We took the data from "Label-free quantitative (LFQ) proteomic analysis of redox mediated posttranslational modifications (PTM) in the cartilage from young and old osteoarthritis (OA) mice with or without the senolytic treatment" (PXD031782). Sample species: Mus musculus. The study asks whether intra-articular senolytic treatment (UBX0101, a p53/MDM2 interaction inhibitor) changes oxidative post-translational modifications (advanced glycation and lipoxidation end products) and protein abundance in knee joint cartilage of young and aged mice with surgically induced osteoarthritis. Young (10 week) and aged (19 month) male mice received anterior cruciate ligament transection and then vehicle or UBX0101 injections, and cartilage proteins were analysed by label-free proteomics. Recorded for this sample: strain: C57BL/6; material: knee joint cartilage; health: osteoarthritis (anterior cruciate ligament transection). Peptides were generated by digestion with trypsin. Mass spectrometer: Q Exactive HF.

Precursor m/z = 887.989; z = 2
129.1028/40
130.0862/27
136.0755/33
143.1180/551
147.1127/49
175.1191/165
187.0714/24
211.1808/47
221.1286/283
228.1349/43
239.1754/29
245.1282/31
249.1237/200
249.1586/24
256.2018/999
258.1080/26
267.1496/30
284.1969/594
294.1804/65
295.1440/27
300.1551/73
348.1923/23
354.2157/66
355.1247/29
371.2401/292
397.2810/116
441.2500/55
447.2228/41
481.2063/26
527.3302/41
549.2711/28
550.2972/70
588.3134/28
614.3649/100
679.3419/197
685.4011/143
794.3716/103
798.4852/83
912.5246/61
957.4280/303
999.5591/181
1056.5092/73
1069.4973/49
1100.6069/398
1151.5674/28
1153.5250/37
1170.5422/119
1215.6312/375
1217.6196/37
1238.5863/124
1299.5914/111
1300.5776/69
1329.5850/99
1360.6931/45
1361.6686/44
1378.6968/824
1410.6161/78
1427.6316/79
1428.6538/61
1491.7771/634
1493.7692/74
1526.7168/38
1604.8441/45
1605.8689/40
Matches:
* (+57.02)-LLIYDTSNLASGVPVR: 0.65
* anything else: 0.35
What each peak is: 136.0755 immonium Y, 143.1180 a1, 175.1191 y1, 228.1349 NL internal, 256.2018 a2, 284.1969 b2, 354.2157 y3-NH3, 371.2401 y3, 397.2810 b3, 527.3302 y5, 614.3649 y6, 685.4011 y7, 798.4852 y8, 912.5246 y9, 999.5591 y10, 1100.6069 y11, 1215.6312 y12, 1360.6931 y13-H2O, 1361.6686 y13-NH3, 1378.6968 y13, 1491.7771 y14